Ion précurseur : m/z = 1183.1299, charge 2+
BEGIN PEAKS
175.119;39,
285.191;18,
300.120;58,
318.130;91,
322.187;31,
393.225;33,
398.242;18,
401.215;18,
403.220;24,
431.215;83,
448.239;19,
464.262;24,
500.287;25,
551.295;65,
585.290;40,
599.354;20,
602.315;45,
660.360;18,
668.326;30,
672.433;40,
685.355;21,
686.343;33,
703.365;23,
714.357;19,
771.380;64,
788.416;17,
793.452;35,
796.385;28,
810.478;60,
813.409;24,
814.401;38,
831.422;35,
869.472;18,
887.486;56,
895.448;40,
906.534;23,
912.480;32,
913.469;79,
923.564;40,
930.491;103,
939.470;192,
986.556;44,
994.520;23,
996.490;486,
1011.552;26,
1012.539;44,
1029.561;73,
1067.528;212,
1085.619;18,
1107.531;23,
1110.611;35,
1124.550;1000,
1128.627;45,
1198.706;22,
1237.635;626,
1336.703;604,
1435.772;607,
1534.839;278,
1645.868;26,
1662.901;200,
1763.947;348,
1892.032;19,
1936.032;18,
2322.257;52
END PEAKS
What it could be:
* STEIK[Carbamyl]TQVVVLGAGPAGYSAAFR (0.90)
Modifications: carbamylation on K5 | Elemental formula: C105H169N29O33 | Error: +0.6 ppm | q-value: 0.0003 | Order not fixed by the main ion series: S1-E3, P15-A16
Interpreted peaks: {"175.119": "y1", "285.191": "int IK[Carbamyl]", "300.120": "b3-18", "318.130": "b3", "322.187": "y2", "393.225": "y3", "401.215": "int K[Carbamyl]TQ", "403.220": "a4", "431.215": "b4", "464.262": "y4", "500.287": "int K[Carbamyl]TQV", "551.295": "y5", "585.290": "b5-17", "602.315": "b5", "685.355": "b6-18", "686.343": "b6-17", "703.365": "b6", "714.357": "y6", "771.380": "y7", "813.409": "b7-18", "814.401": "b7-17", "831.422": "b7", "912.480": "b8-18", "913.469": "b8-17", "930.491": "b8", "939.470": "y9", "996.490": "y10", "1011.552": "b9-18", "1012.539": "b9-17", "1029.561": "b9", "1067.528": "y11", "1107.531": "y12-17", "1110.611": "b10-18", "1124.550": "y12", "1128.627": "b10", "1237.635": "y13", "1336.703": "y14", "1435.772": "y15", "1534.839": "y16", "1645.868": "y17-17", "1662.901": "y17", "1763.947": "y18"}

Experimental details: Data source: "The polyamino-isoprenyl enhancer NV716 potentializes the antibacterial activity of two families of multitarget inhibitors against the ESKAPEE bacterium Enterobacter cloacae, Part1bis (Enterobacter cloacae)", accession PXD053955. Organism(s): Enterobacter cloacae. Sample conditions: strain: ATCC 23355; material: cell lysate; extract: streptavidin enrichment of click-labelled proteins. Peptides were produced with trypsin as the protease. The mass spectrometer was Q Exactive Plus. These are deconvoluted peaks, so an ion of higher charge, the precursor included, can appear at its 1+ m/z.